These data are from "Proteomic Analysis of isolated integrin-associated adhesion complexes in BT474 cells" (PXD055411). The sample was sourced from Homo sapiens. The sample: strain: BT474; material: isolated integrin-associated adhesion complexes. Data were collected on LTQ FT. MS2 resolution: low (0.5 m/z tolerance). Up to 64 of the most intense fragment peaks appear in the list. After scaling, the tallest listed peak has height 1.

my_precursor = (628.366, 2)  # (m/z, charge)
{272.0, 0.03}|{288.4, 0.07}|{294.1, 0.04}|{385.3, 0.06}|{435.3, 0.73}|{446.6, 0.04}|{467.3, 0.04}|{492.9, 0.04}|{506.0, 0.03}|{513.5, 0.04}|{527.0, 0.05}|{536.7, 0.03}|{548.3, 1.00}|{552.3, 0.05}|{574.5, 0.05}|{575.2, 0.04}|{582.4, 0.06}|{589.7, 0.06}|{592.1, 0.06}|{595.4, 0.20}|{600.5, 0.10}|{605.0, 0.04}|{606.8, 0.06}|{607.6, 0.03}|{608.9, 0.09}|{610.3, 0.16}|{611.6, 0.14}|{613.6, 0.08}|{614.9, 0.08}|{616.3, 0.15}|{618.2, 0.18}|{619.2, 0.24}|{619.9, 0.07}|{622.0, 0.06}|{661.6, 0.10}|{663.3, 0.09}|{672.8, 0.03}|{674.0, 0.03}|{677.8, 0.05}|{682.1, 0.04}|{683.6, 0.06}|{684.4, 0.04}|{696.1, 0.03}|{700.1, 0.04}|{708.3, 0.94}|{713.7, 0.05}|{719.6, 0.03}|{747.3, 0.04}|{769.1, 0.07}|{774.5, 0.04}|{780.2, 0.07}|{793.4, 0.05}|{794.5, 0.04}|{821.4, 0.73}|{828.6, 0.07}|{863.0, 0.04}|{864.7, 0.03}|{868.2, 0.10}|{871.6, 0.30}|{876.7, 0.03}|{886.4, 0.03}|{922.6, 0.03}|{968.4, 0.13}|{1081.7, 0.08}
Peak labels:
y3 435.3
y4 548.3
y5 661.6
y6 774.5
y7 871.6
b2 272.0
b3 385.3
b5 595.4
b6 708.3
b7 821.4
b8 968.4
b9 1081.7
precursor-H2O^2+ 619.2
Top candidate: (-h2o)-EC(cam)LPLIIFLR, probability 99%
Formula: C60H98N14O13S
Monoisotopic mass: 1254.7159 Da
Bond coverage: 8 of 9
From protein: Small ribosomal subunit protein eS4, X isoform (RPS4X, P62701)
Residues: 40-49